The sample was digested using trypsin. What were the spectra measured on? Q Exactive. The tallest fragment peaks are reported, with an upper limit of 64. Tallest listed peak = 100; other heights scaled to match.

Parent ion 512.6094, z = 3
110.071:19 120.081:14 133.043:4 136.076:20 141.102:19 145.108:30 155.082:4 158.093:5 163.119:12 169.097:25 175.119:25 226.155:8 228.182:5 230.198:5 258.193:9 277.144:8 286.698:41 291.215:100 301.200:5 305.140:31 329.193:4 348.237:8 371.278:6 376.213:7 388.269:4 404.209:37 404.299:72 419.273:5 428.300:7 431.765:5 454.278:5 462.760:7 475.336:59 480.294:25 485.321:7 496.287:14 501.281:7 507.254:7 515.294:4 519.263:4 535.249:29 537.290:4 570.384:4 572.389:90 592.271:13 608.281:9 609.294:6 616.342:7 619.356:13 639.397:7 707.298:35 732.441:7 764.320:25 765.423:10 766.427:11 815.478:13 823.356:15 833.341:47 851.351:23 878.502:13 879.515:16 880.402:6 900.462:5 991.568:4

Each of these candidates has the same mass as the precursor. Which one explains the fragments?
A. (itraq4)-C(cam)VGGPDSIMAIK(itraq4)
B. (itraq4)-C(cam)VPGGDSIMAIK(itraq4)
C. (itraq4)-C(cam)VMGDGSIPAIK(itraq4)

C ((itraq4)-C(cam)VMGDGSIPAIK(itraq4)). The counts of b and y ions that match are 6 for A, 6 for B and 13 for C.

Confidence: almost certain
Peak identities:
* 291.215 = y(1)
* 404.299 = y(2)
* 475.336 = y(3)
* 572.389 = y(4)
* 286.698 = y(4)^2+
* 616.342 = y(11)^2+
* 305.140 = b(1)
* 404.209 = b(2)
* 535.249 = b(3)
* 592.271 = b(4)
* 707.298 = b(5)
* 764.320 = b(6)
* 851.351 = b(7)
* 833.341 = b(7)-H2O
* 277.144 = a(1)
* 376.213 = a(2)
* 507.254 = a(3)
* 823.356 = a(7)
* 141.102 = internal-PA-CO
* 169.097 = internal-PA
* 133.043 = imm(C(cam))
* 145.108 = intact tag